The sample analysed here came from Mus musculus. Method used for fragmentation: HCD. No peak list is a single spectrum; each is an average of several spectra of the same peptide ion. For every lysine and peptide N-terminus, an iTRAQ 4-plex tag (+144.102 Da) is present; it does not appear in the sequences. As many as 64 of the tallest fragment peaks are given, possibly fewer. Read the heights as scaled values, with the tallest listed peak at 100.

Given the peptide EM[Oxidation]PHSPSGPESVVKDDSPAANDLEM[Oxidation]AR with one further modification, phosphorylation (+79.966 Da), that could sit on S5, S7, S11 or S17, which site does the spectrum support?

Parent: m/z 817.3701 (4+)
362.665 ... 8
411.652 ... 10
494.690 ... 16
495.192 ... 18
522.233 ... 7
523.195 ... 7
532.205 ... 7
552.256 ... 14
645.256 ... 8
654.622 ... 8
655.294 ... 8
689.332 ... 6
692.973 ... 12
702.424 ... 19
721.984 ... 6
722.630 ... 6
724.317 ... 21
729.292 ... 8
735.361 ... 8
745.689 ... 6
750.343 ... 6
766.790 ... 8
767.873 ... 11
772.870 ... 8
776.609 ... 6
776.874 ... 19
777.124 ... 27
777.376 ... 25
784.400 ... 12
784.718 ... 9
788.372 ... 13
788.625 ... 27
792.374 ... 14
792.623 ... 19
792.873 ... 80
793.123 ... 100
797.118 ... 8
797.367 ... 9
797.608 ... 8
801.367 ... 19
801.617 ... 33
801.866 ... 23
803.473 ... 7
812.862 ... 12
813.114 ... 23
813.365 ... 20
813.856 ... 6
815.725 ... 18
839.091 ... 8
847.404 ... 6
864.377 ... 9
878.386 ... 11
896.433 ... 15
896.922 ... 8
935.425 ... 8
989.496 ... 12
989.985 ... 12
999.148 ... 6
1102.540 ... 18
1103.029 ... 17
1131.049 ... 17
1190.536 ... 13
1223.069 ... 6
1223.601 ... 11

The site is S5: EM[Oxidation]PHS[Phospho]PSGPESVVKDDSPAANDLEM[Oxidation]AR. The signal assigned to b5++ at 411.652, y22+++ at 815.725 and y22++ at 1223.069 is compatible with S5 and not with S7. On the basis of y22+++ at 815.725, y17++ at 989.496 and y19++ at 1102.540, the site that fits is S5, not S11. y22+++ at 815.725, y15++ at 896.433 and y19++ at 1102.540 can be matched with the modification on S5, but not with it on S17.

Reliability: 98%
Fragment assignments: y4 522.233; y6 750.343; y7 864.377; y8 935.425; y10++ 552.256; y11 1190.536; y15++ 896.433; y17++ 989.496; y19++ 1102.540; y19+++ 735.361; y22++ 1223.069; y22+++ 815.725; b4 655.294; b5++ 411.652; b8++ 532.205; b10++ 645.256; b15+++ 654.622; b16+++ 692.973; b17+++ 721.984; b5-H3PO4 724.317; b5-H3PO4++ 362.665; b7-H2O++ 494.690; b8-H2O++ 523.195; b12-H3PO4++ 689.332; b12-H2O++ 729.292; b16-H3PO4++ 989.985; prec-H3PO4++++ 792.873; prec-CH4SO++++ 801.367; prec-H2O++++ 812.862; prec-NH3++++ 813.114; b7-H2O++ iso1 495.192; prec-H3PO4++++ iso1 793.123; prec-CH4SO++++ iso1 801.617; prec-CH4SO++++ iso2 801.866; prec-NH3++++ iso1 813.365; y15++ iso1 896.922; y19++ iso1 1103.029